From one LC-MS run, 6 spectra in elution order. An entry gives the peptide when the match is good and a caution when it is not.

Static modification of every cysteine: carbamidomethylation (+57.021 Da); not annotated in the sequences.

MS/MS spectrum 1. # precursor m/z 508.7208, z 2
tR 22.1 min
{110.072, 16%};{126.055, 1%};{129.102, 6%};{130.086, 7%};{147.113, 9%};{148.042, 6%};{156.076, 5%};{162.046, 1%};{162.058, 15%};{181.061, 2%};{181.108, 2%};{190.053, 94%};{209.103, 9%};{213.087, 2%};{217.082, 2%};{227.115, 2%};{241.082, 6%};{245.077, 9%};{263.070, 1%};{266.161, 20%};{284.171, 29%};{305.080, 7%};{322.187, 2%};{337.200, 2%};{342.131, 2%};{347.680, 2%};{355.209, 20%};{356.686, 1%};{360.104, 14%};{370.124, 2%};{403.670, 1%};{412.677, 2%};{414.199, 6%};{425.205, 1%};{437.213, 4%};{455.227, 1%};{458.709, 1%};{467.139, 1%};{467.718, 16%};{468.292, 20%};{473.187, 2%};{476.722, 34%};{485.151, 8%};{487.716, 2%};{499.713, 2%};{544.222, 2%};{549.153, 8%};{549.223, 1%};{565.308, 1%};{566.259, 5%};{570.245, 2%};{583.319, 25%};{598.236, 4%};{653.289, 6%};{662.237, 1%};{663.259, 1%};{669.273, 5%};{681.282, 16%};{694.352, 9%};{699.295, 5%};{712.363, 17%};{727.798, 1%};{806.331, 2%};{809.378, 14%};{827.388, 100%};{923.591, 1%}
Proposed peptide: [Acetyl]-M[Oxidation]DEDIAHK
Certainty: 99%
Modifications: acetylation on the N-terminus and oxidation on M1; Theoretical neutral mass: 1015.4281 Da; Share of listed intensity explained: 86%; Neutral mass: 1015.427 Da
Labelled peaks: 827.388 (y7), 190.053 (b1), 476.722 (precursor-CH4SO++), 284.171 (y2), 583.319 (y5), 468.292 (y4), 355.209 (y3), 266.161 (y2-H2O), 712.363 (y6), 110.072 (H immonium), 162.058 (a1), 360.104 (internal DED), 809.378 (y7-H2O), 209.103 (internal AH), 147.113 (y1), 245.077 (internal DE), 694.352 (y6-H2O), 485.151 (b4-CH4SO), 549.153 (b4), 305.080 (b2), 130.086 (y1-NH3), 414.199 (y7++), 241.082 (b2-CH4SO), 129.102 (y1-H2O), 669.273 (b6-CH4SO), 437.213 (internal DIAH), 598.236 (b5-CH4SO), 473.187 (internal DEDI), 370.124 (b3-CH4SO), 347.680 (y6-H2O++), 806.331 (b7-CH4SO), 181.108 (internal AH-CO), 337.200 (y3-H2O), 322.187 (internal IAH), 217.082 (internal DE-CO), 499.713 (precursor-H2O++), 662.237 (b5), 565.308 (y5-H2O), 356.686 (y6++)

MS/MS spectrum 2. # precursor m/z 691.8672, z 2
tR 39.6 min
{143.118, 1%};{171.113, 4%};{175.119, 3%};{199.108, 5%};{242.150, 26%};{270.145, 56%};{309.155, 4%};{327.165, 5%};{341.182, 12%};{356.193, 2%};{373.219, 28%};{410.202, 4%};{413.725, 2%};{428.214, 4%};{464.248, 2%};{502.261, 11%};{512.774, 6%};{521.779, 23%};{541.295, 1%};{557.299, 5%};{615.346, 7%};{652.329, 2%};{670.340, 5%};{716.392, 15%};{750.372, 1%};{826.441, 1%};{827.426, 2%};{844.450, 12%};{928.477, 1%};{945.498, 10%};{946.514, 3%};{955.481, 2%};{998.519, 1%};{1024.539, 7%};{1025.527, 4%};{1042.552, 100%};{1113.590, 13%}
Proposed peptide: [Acetyl]-GGLAPTQTLEPTR
Certainty: 99%
Modifications: acetylation on the N-terminus; Theoretical neutral mass: 1381.7201 Da; Share of listed intensity explained: 97%; Neutral mass: 1381.720 Da
Labelled peaks: 1042.552 (y9), 270.145 (b3), 373.219 (y3), 242.150 (a3), 521.779 (y9++), 716.392 (y6), 1113.590 (y10), 844.450 (y7), 341.182 (b4), 502.261 (y4), 945.498 (y8), 615.346 (y5), 1024.539 (y9-H2O), 512.774 (y9-H2O++), 327.165 (internal PTQ), 557.299 (y10++), 199.108 (internal PT), 670.340 (internal PTQTLE), 171.113 (internal GL), 1025.527 (y9-NH3), 309.155 (internal PTQ-H2O), 428.214 (internal PTQT), 175.119 (y1), 464.248 (y8-H2O++), 356.193 (y3-NH3), 413.725 (y7-H2O++), 827.426 (y7-NH3), 826.441 (y7-H2O), 143.118 (internal GL-CO), 750.372 (b8-H2O), 541.295 (internal PTQTL), 928.477 (y8-NH3)

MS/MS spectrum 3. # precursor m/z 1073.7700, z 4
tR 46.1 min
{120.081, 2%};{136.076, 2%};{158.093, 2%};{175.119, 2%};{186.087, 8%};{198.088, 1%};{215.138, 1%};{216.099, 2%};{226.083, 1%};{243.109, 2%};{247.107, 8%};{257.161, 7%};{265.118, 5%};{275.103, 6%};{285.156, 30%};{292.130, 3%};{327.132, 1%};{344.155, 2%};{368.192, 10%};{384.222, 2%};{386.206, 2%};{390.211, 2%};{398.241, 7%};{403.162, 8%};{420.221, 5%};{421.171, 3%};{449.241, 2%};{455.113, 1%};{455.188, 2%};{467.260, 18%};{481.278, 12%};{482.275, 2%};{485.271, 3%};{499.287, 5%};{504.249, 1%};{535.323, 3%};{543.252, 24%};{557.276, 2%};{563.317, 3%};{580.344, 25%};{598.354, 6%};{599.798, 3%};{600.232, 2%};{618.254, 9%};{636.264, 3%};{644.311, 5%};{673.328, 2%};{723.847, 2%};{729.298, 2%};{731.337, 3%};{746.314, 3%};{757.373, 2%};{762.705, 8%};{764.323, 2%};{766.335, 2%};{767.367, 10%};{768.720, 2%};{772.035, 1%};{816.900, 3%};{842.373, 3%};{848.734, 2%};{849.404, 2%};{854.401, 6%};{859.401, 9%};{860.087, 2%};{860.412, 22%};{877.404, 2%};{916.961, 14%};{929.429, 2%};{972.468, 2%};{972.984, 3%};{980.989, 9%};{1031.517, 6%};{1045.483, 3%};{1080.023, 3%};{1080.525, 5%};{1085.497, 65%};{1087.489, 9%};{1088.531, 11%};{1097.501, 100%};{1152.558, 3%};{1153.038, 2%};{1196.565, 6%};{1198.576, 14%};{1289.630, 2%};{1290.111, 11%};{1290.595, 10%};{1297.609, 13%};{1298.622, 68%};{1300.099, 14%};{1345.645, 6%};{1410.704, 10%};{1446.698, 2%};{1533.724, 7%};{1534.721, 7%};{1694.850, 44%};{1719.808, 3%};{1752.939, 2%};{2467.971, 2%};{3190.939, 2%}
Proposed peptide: LEMGGLAPTQ[Deamidated]TLEPTREYQNTQLSVSTFLPEQSSHGTSR
Certainty: 45%
Other possibilities: LEMGGLAPTQTLEPTREYQNTQLSVSTFLPEQSSHGTSR picked at isotope +1 (confidence 35%); LEMGGLAPTQTLEPTREYQ[Deamidated]NTQLSVSTFLPEQSSHGTSR (confidence 15%)
Neutral mass: 4291.051 Da
Labelled peaks (first sequence): 1298.622 (y23++), 1085.497 (y10), 543.252 (y10++), 860.412 (y16++), 916.961 (y17++), 1198.576 (y11), 1088.531 (y20++), 1290.111 (y23-NH3++), 767.367 (y14++), 859.401 (y8), 980.989 (y18++), 403.162 (internal EYQ-H2O), 1534.721 (y14 M+1), 1533.724 (y14), 1031.517 (y19++), 1196.565 (b12-NH3), 1345.645 (y12), 420.221 (y4), 1080.525 (y20-NH3++ M+1), 644.311 (y6), 1719.808 (y16), 292.130 (internal YQ), 421.171 (internal EYQ), 1080.023 (y20-NH3++), 842.373 (y8-NH3), 1152.558 (y21++), 731.337 (y7), 816.900 (y15++), 599.798 (y11++), 972.468 (y18-NH3++), 1446.698 (y13), 120.081 (F immonium), 136.076 (Y immonium), 344.155 (internal QNT), 723.847 (y13++), 768.720 (y21+++), 158.093 (y1-NH3), 557.276 (y5), 1289.630 (y23-H2O++), 243.109 (internal QN), 673.328 (y12++), 449.241 (internal STFL), 175.119 (y1), 216.099 (internal NT), 198.088 (internal NT-H2O), 215.138 (a2)

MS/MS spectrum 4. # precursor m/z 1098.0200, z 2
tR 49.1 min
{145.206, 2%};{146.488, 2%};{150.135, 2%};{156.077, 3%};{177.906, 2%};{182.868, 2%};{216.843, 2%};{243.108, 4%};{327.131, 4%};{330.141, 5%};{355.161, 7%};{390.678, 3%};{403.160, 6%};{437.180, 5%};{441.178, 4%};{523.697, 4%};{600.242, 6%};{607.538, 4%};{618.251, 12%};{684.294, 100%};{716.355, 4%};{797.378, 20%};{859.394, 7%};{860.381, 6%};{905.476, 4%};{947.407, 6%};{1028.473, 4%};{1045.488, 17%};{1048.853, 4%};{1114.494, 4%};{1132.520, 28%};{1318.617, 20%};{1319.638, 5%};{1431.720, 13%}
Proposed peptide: EYQNTQLSVSTFLPEQSSH
Certainty: 99%
Modifications: none; Theoretical neutral mass: 2194.0178 Da; Share of listed intensity explained: 83%; Neutral mass: 2194.025 Da
Labelled peaks: 684.294 (y6), 1132.520 (y10), 1318.617 (y12), 797.378 (y7), 1045.488 (y9), 1431.720 (y13), 618.251 (b5-H2O), 859.394 (b7-H2O), 355.161 (internal PEQ), 403.160 (b3-H2O), 860.381 (b7-NH3), 947.407 (b8-NH3), 330.141 (y3), 1028.473 (y9-NH3), 441.178 (y4-NH3), 243.108 (y2), 716.355 (y13++), 156.077 (y1)

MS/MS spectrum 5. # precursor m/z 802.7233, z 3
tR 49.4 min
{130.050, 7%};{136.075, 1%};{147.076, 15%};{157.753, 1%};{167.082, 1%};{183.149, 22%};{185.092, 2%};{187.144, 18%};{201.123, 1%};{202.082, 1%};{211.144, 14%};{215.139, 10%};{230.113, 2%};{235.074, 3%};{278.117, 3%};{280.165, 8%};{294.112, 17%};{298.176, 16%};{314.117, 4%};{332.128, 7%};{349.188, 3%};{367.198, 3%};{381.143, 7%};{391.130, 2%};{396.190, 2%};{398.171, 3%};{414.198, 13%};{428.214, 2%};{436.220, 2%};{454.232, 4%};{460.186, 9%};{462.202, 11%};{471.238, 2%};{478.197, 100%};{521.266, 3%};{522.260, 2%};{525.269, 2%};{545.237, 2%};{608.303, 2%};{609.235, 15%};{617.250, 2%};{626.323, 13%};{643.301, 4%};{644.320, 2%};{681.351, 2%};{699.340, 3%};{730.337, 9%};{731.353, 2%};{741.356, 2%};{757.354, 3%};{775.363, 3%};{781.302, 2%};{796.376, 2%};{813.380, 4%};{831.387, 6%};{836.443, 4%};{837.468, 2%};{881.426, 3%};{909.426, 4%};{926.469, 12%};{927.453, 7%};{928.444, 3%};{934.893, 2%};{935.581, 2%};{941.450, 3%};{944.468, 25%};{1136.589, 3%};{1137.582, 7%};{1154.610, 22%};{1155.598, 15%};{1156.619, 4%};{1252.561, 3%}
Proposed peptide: TLSSGPSSNLPLPLSSSATMPSM[Oxidation]Q
Certainty: 90%
Modifications: oxidation on M23; Theoretical neutral mass: 2405.1454 Da; Share of listed intensity explained: 71%; Neutral mass: 2405.148 Da
Labelled peaks: 478.197 (y4), 944.468 (b10), 1154.610 (b12), 183.149 (internal LP-CO), 187.144 (a2), 294.112 (y2), 298.176 (internal PLS), 147.076 (y1), 609.235 (y5), 211.144 (internal LP), 414.198 (y4-CH4SO), 215.139 (b2), 460.186 (y4-H2O), 280.165 (internal PLS-H2O), 332.128 (internal PSM[Oxidation]), 130.050 (y1-NH3), 1137.582 (b12-NH3), 381.143 (y3), 831.387 (b9), 314.117 (internal PSM[Oxidation]-H2O), 813.380 (b9-H2O), 1136.589 (b12-H2O), 1252.561 (y12), 235.074 (internal SM[Oxidation]), 428.214 (b5-H2O), 545.237 (y5-CH4SO), 230.113 (y2-CH4SO), 185.092 (internal PS), 525.269 (b6-H2O), 167.082 (internal PS-H2O), 202.082 (internal SN), 201.123 (internal LS)

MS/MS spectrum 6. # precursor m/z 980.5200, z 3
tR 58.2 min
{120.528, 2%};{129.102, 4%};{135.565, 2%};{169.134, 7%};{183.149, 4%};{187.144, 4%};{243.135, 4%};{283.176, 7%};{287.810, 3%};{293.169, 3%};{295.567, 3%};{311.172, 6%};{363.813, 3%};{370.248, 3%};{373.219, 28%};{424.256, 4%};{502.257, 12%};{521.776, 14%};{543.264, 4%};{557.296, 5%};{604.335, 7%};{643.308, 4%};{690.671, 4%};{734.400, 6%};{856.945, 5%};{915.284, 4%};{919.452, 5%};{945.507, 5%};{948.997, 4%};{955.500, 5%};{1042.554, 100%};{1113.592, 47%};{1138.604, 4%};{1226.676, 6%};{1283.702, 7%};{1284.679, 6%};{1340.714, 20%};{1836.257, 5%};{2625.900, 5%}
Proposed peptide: KQISPASIELSALEMGGLAPTQTLEPTR picked at isotope +1
Certainty: 85%
Modifications: none; Theoretical neutral mass: 2937.5481 Da; Share of listed intensity explained: 74%; Neutral mass: 2938.538 Da (M+1 peak)
Labelled peaks: 1042.554 (y9), 1113.592 (y10), 373.219 (y3), 1340.714 (y13), 521.776 (y9++), 502.257 (y4), 1283.702 (y12), 604.335 (b12-H2O++), 1226.676 (y11), 734.400 (b14++), 856.945 (b17++), 557.296 (y10++), 945.507 (y8), 948.997 (b19++), 243.135 (internal IE), 370.248 (b3)

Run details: The sample material stems from Homo sapiens. Peptide fragmentation: HCD.